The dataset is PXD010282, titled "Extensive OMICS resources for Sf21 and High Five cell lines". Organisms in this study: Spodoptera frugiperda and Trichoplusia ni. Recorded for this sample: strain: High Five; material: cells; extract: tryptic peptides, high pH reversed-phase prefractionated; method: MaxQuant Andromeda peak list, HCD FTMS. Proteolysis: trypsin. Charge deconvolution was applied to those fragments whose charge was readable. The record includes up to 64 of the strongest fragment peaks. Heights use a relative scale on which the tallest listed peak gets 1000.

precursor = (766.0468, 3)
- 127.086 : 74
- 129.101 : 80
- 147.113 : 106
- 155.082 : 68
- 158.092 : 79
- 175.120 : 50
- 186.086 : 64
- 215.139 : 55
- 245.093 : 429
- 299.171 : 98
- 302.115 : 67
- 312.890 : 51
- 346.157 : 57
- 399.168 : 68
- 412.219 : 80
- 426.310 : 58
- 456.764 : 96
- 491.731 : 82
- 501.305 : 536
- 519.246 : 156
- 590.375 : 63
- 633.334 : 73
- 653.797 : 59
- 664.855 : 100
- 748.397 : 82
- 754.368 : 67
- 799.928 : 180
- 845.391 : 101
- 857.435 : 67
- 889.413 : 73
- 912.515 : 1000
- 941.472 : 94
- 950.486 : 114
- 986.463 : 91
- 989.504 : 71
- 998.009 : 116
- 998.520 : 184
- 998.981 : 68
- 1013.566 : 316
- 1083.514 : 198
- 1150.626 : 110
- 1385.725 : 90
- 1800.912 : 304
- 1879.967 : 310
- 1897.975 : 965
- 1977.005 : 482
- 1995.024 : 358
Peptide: FN(-nh3)GPPSDTLSFHTPEGKPGTVK
Confidence in the match: 75%
Explained peaks:
- 127.086 : 74 = int. GP-CO
- 129.101 : 80 = y1-H2O
- 147.113 : 106 = y1
- 155.082 : 68 = int. GP
- 158.092 : 79 = none
- 175.120 : 50 = none
- 186.086 : 64 = none
- 215.139 : 55 = int. TL
- 245.093 : 429 = b2
- 299.171 : 98 = none
- 302.115 : 67 = b3
- 312.890 : 51 = none
- 346.157 : 57 = none
- 399.168 : 68 = b4
- 412.219 : 80 = int. PEGK
- 426.310 : 58 = none
- 456.764 : 96 = y9++
- 491.731 : 82 = none
- 501.305 : 536 = y5
- 519.246 : 156 = none
- 590.375 : 63 = none
- 633.334 : 73 = none
- 653.797 : 59 = none
- 664.855 : 100 = none
- 748.397 : 82 = none
- 754.368 : 67 = none
- 799.928 : 180 = y15++
- 845.391 : 101 = none
- 857.435 : 67 = y16++
- 889.413 : 73 = b17-H2O++
- 912.515 : 1000 = y9
- 941.472 : 94 = none
- 950.486 : 114 = none
- 986.463 : 91 = none
- 989.504 : 71 = y19-NH3++
- 998.009 : 116 = y19++
- 998.520 : 184 = none
- 998.981 : 68 = none
- 1013.566 : 316 = y10
- 1083.514 : 198 = none
- 1150.626 : 110 = y11
- 1385.725 : 90 = none
- 1800.912 : 304 = y17
- 1879.967 : 310 = y18-H2O
- 1897.975 : 965 = y18
- 1977.005 : 482 = y19-H2O
- 1995.024 : 358 = y19